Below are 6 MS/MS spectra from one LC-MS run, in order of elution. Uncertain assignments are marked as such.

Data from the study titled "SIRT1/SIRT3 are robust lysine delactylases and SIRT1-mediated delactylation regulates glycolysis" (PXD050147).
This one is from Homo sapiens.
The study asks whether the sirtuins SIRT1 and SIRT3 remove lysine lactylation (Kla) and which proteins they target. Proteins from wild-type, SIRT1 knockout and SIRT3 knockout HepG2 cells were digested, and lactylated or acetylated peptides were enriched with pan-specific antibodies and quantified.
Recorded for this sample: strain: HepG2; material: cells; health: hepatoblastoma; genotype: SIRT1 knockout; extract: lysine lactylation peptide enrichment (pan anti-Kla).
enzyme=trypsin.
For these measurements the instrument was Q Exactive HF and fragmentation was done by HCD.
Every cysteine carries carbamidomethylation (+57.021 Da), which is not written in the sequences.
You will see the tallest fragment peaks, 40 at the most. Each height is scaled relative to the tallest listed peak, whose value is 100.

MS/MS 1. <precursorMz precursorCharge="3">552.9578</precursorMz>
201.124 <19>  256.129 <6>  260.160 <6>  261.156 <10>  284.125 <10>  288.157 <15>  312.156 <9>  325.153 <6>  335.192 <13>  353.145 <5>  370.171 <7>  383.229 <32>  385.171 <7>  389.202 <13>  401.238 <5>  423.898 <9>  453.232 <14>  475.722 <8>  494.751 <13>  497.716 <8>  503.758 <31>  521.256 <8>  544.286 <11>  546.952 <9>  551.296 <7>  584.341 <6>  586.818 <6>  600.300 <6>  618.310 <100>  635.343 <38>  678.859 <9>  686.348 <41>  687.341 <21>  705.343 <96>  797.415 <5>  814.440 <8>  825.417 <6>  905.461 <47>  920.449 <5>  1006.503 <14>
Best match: QATSPASK(lac)KPAQEGGK
Conf.: possible, 40%
Interpreted peaks: 686.348: y7, 635.343: y12++, 284.125: b3-NH3, 261.156: y3, 546.952: precursor-H2O+++, 678.859: y13++, 814.440: y8, 370.171: b4-H2O, 551.296: y10++, 825.417: b8-H2O, 586.818: y11++, 584.341: int PASK(lac)K, 256.129: int SPA, 797.415: y8-NH3

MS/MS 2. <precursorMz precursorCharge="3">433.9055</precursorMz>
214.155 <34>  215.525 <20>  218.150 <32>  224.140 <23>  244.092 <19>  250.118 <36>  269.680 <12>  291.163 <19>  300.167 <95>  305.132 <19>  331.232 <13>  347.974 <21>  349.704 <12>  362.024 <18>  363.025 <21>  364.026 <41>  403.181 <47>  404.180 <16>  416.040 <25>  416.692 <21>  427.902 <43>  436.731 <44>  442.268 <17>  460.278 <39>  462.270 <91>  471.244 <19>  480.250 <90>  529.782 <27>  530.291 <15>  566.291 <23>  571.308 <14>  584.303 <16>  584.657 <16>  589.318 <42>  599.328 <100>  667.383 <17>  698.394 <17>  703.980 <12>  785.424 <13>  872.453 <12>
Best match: QLVSSSVHSK(lac)R
Conf.: probable, 85%
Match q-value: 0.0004
Interpreted peaks: 599.328: y4, 300.167: y4++, 462.270: y3, 480.250: y8++, 436.731: y7++, 427.902: precursor-H2O+++, 214.155: a2, 529.782: y9++, 224.140: b2-H2O, 291.163: y4-H2O++, 471.244: y8-H2O++, 698.394: y5, 584.303: b6-H2O, 785.424: y6, 349.704: y5++, 872.453: y7

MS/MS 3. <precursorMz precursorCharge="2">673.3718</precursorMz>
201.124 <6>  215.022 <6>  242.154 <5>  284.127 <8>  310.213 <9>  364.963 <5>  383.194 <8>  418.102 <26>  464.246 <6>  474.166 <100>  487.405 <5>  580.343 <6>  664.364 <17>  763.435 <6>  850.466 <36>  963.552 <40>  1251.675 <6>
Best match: GEPVISVK(lac)TTSR
Conf.: probable, 90%
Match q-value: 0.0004
Interpreted peaks: 963.552: y8, 850.466: y7, 664.364: y5, 310.213: int PVI, 383.194: b4, 284.127: b3, 464.246: y4, 580.343: y10++, 763.435: y6, 201.124: int IS

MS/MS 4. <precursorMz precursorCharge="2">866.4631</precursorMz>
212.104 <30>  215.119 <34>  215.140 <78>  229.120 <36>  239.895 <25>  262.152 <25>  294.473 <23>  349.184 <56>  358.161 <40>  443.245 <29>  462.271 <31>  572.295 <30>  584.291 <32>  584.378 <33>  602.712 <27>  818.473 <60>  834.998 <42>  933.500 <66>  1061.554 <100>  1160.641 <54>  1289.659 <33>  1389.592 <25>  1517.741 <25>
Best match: TIVEEVQDGK(lac)VISSR
Conf.: likely, 75%
Interpreted peaks: 1061.554: y9, 215.140: b2, 933.500: y8, 818.473: y7, 349.184: y3, 1160.641: y10, 358.161: int VEE, 229.120: int VE, 1289.659: y11, 462.271: y4, 572.295: b5, 443.245: b4, 262.152: y2

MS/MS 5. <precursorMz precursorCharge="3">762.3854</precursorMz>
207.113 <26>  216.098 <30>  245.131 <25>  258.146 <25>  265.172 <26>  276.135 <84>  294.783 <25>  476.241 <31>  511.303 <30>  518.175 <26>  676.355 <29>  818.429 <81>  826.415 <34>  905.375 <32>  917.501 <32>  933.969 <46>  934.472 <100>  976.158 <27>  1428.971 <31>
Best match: AAFQSQYK(lac)SHFVAASLSNQK via the M+1 peak
Conf.: possible, 40%
Interpreted peaks: 934.472: y16++ iso1, 818.429: y8, 933.969: y16++, 826.415: y14++, 917.501: y9, 476.241: y4, 676.355: y6, 258.146: y2-NH3

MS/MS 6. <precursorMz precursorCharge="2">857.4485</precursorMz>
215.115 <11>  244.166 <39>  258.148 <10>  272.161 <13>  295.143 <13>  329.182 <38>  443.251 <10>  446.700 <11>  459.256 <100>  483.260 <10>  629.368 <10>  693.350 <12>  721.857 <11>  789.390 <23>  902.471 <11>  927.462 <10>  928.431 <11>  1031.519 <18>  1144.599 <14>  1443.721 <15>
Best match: K(lac)AGPGSLELCGLPSQK
Conf.: likely, 75%
Interpreted peaks: 459.256: y4, 244.166: a2, 329.182: b3, 789.390: y7, 1031.519: y9, 1144.599: y10, 272.161: b2, 693.350: y13++, 721.857: y14++, 902.471: y8, 483.260: b5, 629.368: y6, 443.251: int SLEL, 258.148: y2-NH3